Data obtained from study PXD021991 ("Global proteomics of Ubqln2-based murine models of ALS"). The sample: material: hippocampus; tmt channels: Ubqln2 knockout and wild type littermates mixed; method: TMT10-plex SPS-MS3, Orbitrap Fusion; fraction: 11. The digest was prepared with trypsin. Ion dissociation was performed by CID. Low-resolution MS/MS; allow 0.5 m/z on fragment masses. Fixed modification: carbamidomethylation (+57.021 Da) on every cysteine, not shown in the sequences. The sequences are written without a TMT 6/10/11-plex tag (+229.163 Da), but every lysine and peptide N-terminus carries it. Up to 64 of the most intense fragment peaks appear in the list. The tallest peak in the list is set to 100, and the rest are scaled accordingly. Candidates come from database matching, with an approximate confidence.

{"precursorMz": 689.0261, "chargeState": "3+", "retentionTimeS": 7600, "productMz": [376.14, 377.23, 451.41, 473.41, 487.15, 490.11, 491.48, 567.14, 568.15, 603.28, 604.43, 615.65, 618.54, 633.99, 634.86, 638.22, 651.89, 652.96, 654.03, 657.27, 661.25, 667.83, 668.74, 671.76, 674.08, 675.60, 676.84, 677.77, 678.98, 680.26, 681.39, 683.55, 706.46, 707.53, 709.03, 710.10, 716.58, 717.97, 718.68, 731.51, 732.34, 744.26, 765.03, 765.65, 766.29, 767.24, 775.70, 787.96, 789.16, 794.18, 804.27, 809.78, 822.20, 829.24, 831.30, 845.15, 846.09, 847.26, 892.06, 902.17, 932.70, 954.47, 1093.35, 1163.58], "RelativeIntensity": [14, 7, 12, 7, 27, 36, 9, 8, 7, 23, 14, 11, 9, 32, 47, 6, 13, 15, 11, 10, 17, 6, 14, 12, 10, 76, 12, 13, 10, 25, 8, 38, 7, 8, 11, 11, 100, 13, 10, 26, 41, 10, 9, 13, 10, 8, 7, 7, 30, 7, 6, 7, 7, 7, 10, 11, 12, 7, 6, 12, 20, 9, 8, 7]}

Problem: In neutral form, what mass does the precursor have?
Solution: The expression (m/z − 1.00728) × 3 evaluates to 2064.056 Da.

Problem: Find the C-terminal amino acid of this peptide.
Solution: Residue: lysine (K).

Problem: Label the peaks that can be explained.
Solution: y1 = 376.14 | y2 = 490.11 | y3 = 603.28 | y5 = 831.30 | y6 = 932.70 | y8 = 1163.58 | b4 = 633.99 | b6 = 902.17 | b7++ = 487.15 | b8++ = 567.14 | b10++ = 675.60 | b13++ = 845.15 | y4 or y10++ = 716.58

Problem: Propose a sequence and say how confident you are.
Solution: AFADMHACTDLLNK
Confidence in the match: 0.99

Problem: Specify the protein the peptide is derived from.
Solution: Kelch-like protein 2 (KLHL2, O95198, Homo sapiens), residues 163 to 176; number of other genes with the same peptide: 1.

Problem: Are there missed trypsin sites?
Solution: No.

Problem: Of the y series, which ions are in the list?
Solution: y1, y2, y3, y5, y6 and y8.